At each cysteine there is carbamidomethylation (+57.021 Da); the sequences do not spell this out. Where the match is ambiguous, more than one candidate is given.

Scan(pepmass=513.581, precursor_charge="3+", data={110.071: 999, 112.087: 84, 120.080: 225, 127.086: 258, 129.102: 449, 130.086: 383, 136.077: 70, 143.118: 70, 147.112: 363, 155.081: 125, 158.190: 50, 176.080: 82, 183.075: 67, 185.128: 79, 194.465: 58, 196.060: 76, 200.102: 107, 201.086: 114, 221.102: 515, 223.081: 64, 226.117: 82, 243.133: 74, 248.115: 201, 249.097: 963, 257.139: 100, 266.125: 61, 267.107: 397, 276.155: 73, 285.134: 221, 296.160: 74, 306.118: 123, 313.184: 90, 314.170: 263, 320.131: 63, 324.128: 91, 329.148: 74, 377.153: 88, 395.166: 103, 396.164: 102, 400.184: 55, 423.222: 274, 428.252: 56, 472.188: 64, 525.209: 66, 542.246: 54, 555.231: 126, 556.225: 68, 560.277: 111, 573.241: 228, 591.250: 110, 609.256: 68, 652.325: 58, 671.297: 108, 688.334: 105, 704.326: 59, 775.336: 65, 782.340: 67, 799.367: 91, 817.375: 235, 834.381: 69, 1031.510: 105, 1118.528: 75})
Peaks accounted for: 147.112 -> y1; 276.155 -> y2; 423.222 -> y3; 560.277 -> y4; 688.334 -> y5; 817.375 -> y6; 1031.510 -> y8; 1118.528 -> y9; 267.107 -> b2; 324.128 -> b3; 609.256 -> b6; 129.102 -> y1-H2O; 130.086 -> y1-NH3; 671.297 -> y5-NH3; 799.367 -> y6-H2O; 400.184 -> y6-H2O^2; 249.097 -> b2-H2O; 306.118 -> b3-H2O; 591.250 -> b6-H2O; 704.326 -> b7-H2O; 127.086 -> internal GP-CO; 155.081 -> internal GP; 243.133 -> internal LE; 257.139 -> internal HF-CO; 266.125 -> internal QH; 285.134 -> internal HF; 377.153 -> internal EQH-H2O; 395.166 -> internal EQH; 110.071 -> Imm-H; 120.080 -> Imm-F
Possible peptides:
1. Q[+0.9840]HGPSTLEQHFEK | secure
PTMs: deamidation on Q1 | Calculated mass: 1537.7161 Da | Intensity explained: 66% | Residues whose order the peaks leave open: Q1-H2

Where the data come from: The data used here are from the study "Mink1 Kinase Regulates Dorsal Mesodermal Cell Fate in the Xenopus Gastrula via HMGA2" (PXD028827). Species: Xenopus tropicalis. Recorded for this sample: material: whole embryo lysate, soluble fraction; genotype: mink1 crispant; treatment: Cas9 with mink1 sgRNA injection; time: stage 12. Spectrometer: LTQ Orbitrap Elite.